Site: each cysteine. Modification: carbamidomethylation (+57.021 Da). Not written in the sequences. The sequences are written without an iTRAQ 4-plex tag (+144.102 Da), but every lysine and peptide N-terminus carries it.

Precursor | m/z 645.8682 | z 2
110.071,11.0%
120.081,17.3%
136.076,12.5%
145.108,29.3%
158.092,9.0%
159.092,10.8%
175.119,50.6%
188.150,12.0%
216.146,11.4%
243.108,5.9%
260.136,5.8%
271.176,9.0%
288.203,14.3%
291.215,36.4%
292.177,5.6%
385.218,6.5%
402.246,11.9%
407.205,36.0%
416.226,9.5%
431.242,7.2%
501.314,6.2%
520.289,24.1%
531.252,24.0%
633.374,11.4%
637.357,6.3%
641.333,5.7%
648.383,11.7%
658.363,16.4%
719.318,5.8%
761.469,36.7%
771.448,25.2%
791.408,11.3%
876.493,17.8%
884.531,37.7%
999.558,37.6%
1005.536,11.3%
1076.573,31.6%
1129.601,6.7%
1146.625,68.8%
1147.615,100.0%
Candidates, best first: {"FDLLQNQLR": "98%"}
Mods: only the fixed ones; Elemental formula: C55[13C]3H95N16[15N]O16; Calculated monoisotopic mass: 1289.7214 Da; Matched intensity: 42%; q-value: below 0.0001; Organism: Mus musculus; Residues whose order the peaks leave open: Q5-Q7
Matched peaks: 175.12 y1, 884.53 y7, 999.56 y8, 407.21 b2, 145.11 whole tag, 771.45 y6, 520.29 b3, 120.08 imm F, 658.36 y5, 288.20 y2, 633.37 b4, 158.09 y1-NH3, 271.18 y2-NH3, 637.36 p-NH3++, 641.33 y5-NH3, 292.18 b1

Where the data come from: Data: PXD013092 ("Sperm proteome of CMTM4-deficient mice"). The sample was sourced from Mus musculus. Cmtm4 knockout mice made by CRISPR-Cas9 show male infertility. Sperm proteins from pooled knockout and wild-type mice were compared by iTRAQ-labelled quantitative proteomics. The sample: material: sperm; itraq mix: Cmtm4 knockout and wild type. The enzyme used for digestion was trypsin. Analysis was carried out on Q Exactive.